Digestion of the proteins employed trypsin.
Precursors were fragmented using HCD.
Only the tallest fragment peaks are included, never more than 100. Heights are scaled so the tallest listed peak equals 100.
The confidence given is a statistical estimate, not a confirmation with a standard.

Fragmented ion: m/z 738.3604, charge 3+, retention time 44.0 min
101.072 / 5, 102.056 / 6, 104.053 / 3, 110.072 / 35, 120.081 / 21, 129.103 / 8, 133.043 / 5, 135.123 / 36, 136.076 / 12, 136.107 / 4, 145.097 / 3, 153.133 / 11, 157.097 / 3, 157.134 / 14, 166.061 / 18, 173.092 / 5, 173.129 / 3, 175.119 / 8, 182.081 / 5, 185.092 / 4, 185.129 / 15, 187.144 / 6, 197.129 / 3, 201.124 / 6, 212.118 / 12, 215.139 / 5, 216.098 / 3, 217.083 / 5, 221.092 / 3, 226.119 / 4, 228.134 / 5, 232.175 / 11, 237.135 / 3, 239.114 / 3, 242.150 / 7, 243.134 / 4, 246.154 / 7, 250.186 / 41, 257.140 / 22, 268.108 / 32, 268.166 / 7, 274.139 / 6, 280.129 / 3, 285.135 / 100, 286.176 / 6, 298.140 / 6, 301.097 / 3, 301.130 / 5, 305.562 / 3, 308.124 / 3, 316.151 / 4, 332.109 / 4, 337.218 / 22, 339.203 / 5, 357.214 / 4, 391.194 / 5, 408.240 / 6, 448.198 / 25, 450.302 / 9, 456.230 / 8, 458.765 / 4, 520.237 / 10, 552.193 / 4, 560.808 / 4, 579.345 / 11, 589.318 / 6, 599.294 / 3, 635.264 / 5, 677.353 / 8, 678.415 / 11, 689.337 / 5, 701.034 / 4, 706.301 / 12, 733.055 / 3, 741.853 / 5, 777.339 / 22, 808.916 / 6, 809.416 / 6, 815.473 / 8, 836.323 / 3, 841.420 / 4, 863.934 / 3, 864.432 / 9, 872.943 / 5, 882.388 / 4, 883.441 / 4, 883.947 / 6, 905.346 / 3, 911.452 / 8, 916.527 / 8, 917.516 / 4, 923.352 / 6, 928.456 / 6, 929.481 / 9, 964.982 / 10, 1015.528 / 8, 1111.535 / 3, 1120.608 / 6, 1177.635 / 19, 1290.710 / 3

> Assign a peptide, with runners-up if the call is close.
- FHYGSEDSLGGFTHVEISPK(+6.02) (99%)

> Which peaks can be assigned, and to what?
[(153.13, "y1 +K(+6.02)"), (250.19, "y2 +P"), (337.22, "y3 +S"), (450.30, "y4 +I"), (579.35, "y5 +E"), (678.42, "y6 +V"), (815.47, "y7 +H"), (408.24, "y7^2"), (916.53, "y8 +T"), (458.77, "y8^2"), (1120.61, "y10 +GF"), (560.81, "y10^2"), (1177.64, "y11 +G"), (589.32, "y11^2"), (1290.71, "y12 +L"), (883.44, "y17^2"), (689.34, "y19^3 +HY"), (285.14, "b2 +FH"), (448.20, "b3 +Y"), (836.32, "b7"), (923.35, "b8 +S"), (882.39, "b16^2"), (135.12, "y1-H2O"), (136.11, "y1-NH3"), (232.18, "y2-H2O"), (905.35, "b8-H2O"), (257.14, "a2"), (157.10, "int(SP-CO)"), (173.13, "int(SL-CO)"), (185.09, "int(SP)"), (201.12, "int(SL)"), (215.14, "int(EI-CO)"), (217.08, "int(SE)"), (221.09, "int(YG)"), (228.13, "int(LGG)"), (237.14, "int(HV)"), (239.11, "int(TH)"), (243.13, "int(EI)"), (298.14, "int(DSL-H2O)"), (301.13, "int(HY)"), (308.12, "int(YGS)"), (316.15, "int(DSL)"), (332.11, "int(SED)"), (102.06, "E immonium"), (110.07, "H immonium"), (120.08, "F immonium"), (136.08, "Y immonium"), (883.95, "y17^2 M+1")]